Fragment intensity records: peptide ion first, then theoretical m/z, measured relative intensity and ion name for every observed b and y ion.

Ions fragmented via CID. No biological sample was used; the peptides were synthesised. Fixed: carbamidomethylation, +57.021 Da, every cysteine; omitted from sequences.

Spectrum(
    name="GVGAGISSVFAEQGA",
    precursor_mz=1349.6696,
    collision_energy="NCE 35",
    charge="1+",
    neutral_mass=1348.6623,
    mz=[455.261,475.215,542.293,622.283,629.325,721.352,728.394,808.384,875.462,895.416,946.499,1008.500,1065.521,1075.542,1136.558,1193.580,1203.600,1260.622,1292.648],
    intensity=[1,2,4,16,2,8,16,8,16,20,19,3,14,44,6,55,100,40,1],
    ion=["b6","y5","b7","y6","b8","y7","b9","y8","b10","y9","b11","y10","y11","b12","y12","y13","b13","b14","y14"]
)

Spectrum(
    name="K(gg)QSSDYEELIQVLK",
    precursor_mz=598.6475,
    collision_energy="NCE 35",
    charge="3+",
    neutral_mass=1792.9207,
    mz=[260.197,300.708,357.250,359.265,371.204,412.183,421.771,458.236,476.704,486.292,487.324,541.225,545.268,567.824,654.309,660.295,668.853,712.369,713.492,718.339,767.873,776.399,823.358,824.415,842.535,952.401,971.577,1081.443,1194.527,1307.611],
    intensity=[16,3,7,24,6,4,8,6,21,6,57,61,2,5,33,11,1,6,36,17,96,3,15,100,27,14,4,11,5,2],
    ion=["y2","y5++","y6++","y3","b2","b6++","y7++","b3","b7++","y8++","y4","b8++","b4","y9++","b10++","b5","y11++","y12++","y6","b11++","b12++","y13++","b6","b13++","y7","b7","y8","b8","b9","b10"]
)

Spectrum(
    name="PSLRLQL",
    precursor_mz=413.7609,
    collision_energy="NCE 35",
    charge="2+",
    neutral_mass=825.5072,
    mz=[132.102,185.092,227.642,260.160,284.184,298.176,348.214,373.245,454.277,529.346,567.361,642.430,695.420,729.462],
    intensity=[6,17,1,3,3,1,100,4,17,17,17,61,30,68],
    ion=["y1","b2","b4++","y2","b5++","b3","b6++","y3","b4","y4","b5","y5","b6","y6"]
)

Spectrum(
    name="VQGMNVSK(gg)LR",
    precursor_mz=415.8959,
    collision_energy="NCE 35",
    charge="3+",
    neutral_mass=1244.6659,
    mz=[175.119,228.134,285.156,288.203,309.190,479.742,481.266,509.777,530.239,573.806,617.373,629.308,716.441,830.484],
    intensity=[7,26,4,26,20,2,3,100,60,24,66,14,5,2],
    ion=["y1","b2","b3","y2","y4++","b8++","y7++","y8++","b5","y9++","y4","b6","y5","y6"]
)

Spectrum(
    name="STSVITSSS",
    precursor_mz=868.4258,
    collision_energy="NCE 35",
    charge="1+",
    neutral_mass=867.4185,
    mz=[375.187,381.162,488.271,494.246,589.319,593.314,676.351,680.346,763.383,781.394],
    intensity=[5,2,29,14,22,3,38,7,100,4],
    ion=["b4","y4","b5","y5","b6","y6","b7","y7","b8","y8"]
)

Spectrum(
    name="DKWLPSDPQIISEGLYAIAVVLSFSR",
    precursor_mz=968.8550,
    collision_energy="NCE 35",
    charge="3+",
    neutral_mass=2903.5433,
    mz=[409.219,439.758,496.251,543.293,609.336,613.351,640.345,669.893,708.404,727.377,755.383,783.894,806.441,807.472,840.436,842.404,862.983,878.509,921.967,939.457,957.486,991.594,1014.028,1032.080,1049.546,1062.631,1067.516,1099.081,1148.615,1180.600,1181.636,1205.157,1225.694,1238.178,1248.673,1293.684,1322.207,1331.218,1338.778,1365.723,1395.799,1679.864],
    intensity=[28,2,63,7,28,2,1,1,35,4,2,2,1,39,8,7,2,25,14,2,18,19,32,5,47,16,1,47,74,2,14,100,11,1,77,3,5,2,1,15,2,1],
    ion=["y3","y8++","y4","b4","y5","y11++","b5","y12++","y6","b6","b13++","b14++","y15++","y7","b15++","b7","y16++","y8","b16++","b8","b17++","y9","b18++","y19++","b19++","y10","b9","b20++","b21++","b10","y22++","b22++","y11","y23++","b23++","b11","b24++","y24++","y12","b25++","y13","b15"]
)

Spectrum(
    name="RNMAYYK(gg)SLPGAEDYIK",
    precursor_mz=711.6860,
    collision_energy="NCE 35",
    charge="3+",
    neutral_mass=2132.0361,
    mz=[402.192,423.260,446.724,473.229,503.266,521.250,538.287,564.766,621.308,636.292,667.330,669.835,733.864,738.367,749.383,795.388,799.356,855.899,892.441,937.431,993.973,1005.525,1041.493,1092.557,1128.526,1241.609],
    intensity=[2,3,24,10,3,5,2,3,38,29,5,2,2,2,1,5,28,2,100,1,4,4,2,8,1,6],
    ion=["b3","y3","y8++","b4","y9++","b7++","y4","b8++","b9++","b5","y5","b10++","b12++","y6","y12++","y7","b6","b14++","y8","b15++","b16++","y9","b7","y10","b8","b9"]
)

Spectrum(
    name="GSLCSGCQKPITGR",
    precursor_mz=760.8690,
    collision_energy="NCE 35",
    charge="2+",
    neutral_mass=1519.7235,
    mz=[232.140,333.188,400.243,418.175,446.272,508.769,543.325,552.285,594.779,632.300,645.302,671.420,673.813,688.842,722.260,732.358,799.478,850.318,959.509,978.413,1016.531,1075.466,1103.563,1188.550,1263.593,1289.598,1346.619],
    intensity=[2,8,2,2,3,3,100,8,2,23,5,15,2,15,3,4,10,6,7,14,17,2,25,11,6,5,2],
    ion=["y2","y3","y7++","b4","y4","y9++","y5","y10++","b11++","y11++","b12++","y6","b13++","y12++","b7","y13++","y7","b8","y8","b9","y9","b10","y10","b11","y11","b12","b13"]
)

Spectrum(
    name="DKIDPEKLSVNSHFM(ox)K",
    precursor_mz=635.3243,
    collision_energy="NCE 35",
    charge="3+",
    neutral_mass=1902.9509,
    mz=[244.129,294.148,333.157,349.671,357.213,390.179,439.713,441.217,470.261,472.240,483.229,513.777,539.771,563.311,569.293,578.276,603.819,620.333,663.849,665.308,668.340,698.336,716.866,732.378,774.380,779.350,805.912,826.430,830.922,878.419,879.430,894.969,939.515,965.451,1026.547,1078.535,1125.615],
    intensity=[10,3,2,2,14,3,3,6,6,29,3,7,8,9,5,15,24,14,3,8,4,6,100,9,36,16,8,9,95,11,15,2,3,11,4,4,2],
    ion=["b2","y2","y5++","b6++","b3","y6++","y7++","y3","b8++","b4","y8++","b9++","y9++","b10++","b5","y4","y10++","b11++","b12++","y5","y11++","b6","y12++","b13++","y13++","y6","b14++","b7","y14++","y7","b15++","y15++","b8","y8","b9","y9","b10"]
)

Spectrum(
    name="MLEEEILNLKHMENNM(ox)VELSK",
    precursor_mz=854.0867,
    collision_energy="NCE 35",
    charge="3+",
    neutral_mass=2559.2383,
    mz=[347.229,374.174,475.734,476.271,503.217,575.340,605.776,632.260,674.305,675.858,722.375,738.353,741.378,745.344,794.895,805.899,836.418,858.428,908.458,919.942,950.461,965.000,972.471,993.460,1029.522,1042.994,1085.555,1094.043,1107.516,1158.564,1164.058,1207.574,1210.544,1213.650,1215.106,1347.603],
    intensity=[6,4,2,6,6,4,6,10,29,8,6,29,6,19,17,6,29,4,63,2,2,46,6,4,37,6,29,46,13,100,8,10,10,2,17,10],
    ion=["y3","b3","y8++","y4","b4","y5","y10++","b5","y11++","b11++","y6","y12++","b12++","b6","y13++","b13++","y7","b7","y15++","b15++","y8","y16++","b8","b16++","y17++","b17++","b9","y18++","b18++","y19++","b19++","b20++","y10","b10","y20++","y11"]
)

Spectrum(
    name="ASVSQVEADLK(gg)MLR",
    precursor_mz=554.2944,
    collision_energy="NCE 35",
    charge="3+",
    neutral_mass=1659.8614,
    mz=[159.076,175.119,258.145,288.203,331.194,345.177,387.736,419.243,445.250,473.235,480.768,545.290,572.304,594.824,621.820,658.853,661.381,687.340,701.346,702.369,743.882,751.903,772.384,774.465,795.419,887.411,889.492,960.530,1089.572,1188.641],
    intensity=[1,5,2,5,7,3,18,16,9,4,11,28,4,19,3,21,11,1,6,100,6,70,2,5,10,4,3,3,2,1],
    ion=["b2","y1","b3","y2","y4++","b4","y5++","y3","y6++","b5","y7++","y8++","b6","y9++","b11++","y10++","y4","b12++","b7","y11++","b13++","y12++","b8","y5","y13++","b9","y6","y7","y8","y9"]
)

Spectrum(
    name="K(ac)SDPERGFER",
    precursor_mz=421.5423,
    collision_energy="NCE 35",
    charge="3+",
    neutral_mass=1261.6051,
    mz=[175.119,258.145,332.680,373.172,445.728,503.241,508.251,544.754,546.757],
    intensity=[2,7,3,23,100,26,1,1,22],
    ion=["y1","b2","y5++","b3","y7++","y8++","y4","b9++","y9++"]
)